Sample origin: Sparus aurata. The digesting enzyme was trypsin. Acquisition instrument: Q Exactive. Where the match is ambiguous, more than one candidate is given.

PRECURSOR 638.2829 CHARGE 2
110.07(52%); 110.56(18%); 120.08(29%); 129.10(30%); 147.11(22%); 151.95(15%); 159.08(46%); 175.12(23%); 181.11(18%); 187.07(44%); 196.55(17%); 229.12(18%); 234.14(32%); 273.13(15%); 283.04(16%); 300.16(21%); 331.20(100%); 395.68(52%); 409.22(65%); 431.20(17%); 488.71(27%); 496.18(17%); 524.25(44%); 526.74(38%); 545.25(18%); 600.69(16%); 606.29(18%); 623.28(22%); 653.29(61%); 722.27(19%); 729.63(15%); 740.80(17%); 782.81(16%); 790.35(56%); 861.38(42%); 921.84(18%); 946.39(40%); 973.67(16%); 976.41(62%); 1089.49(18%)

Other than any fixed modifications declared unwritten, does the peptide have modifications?
None.

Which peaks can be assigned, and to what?
175.12 -> y1, 409.22 -> y3, 524.25 -> y4, 653.29 -> y5, 790.35 -> y6, 395.68 -> y6^2+, 861.38 -> y7, 431.20 -> y7^2+, 976.41 -> y8, 488.71 -> y8^2+, 1089.49 -> y9, 545.25 -> y9^2+, 187.07 -> b2, 300.16 -> b3, 623.28 -> b6, 159.08 -> a2, 229.12 -> int ID, 110.07 -> imm. H, 120.08 -> imm. F

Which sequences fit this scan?
GEIDAHEDSFR
Probability: 0.99

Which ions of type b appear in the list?
b2, b3 and b6.